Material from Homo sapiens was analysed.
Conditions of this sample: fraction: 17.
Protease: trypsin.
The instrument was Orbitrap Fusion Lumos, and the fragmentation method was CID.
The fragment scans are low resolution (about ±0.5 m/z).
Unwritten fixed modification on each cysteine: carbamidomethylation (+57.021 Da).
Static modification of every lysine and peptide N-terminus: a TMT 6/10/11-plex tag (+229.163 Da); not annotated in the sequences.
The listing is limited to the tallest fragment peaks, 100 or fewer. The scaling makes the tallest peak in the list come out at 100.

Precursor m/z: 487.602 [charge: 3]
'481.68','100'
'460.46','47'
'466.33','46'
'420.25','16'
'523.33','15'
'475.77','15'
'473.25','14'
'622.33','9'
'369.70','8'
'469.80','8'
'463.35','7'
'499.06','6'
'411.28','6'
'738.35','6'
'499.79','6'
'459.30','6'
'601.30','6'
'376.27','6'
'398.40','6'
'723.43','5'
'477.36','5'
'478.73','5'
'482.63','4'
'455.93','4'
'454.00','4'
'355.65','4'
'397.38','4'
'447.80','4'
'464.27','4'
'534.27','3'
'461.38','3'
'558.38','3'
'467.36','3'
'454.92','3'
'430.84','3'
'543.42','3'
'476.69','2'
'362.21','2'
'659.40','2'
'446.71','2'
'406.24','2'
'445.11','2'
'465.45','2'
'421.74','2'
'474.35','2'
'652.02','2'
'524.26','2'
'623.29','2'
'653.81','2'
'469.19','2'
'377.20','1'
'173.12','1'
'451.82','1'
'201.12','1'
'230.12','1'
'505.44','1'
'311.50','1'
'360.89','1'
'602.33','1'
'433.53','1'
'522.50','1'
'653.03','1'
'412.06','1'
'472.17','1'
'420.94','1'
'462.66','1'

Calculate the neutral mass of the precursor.
Applying (m/z − 1.00728) × 3 yields 1459.784 Da.

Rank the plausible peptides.
1) NEQHTVM[Oxidation]K (prob. 99%)

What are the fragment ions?
376.27 [y1+], 523.33 [y2+], 622.33 [y3+], 723.43 [y4+], 362.21 [y4++], 430.84 [y5++], 473.25 [b2+], 601.30 [b3+], 738.35 [b4+], 369.70 [b4++], 420.25 [b5++], 469.80 [b6++], 543.42 [b7++], 481.68 [prec-H2O+++], 377.20 [y1+ isotope], 474.35 [b2+ isotope], 524.26 [y2+ isotope], 602.33 [b3+ isotope], 623.29 [y3+ isotope]

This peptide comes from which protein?
Eukaryotic translation initiation factor 2D (EIF2D, P41214), residues 447 to 454.

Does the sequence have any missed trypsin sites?
None.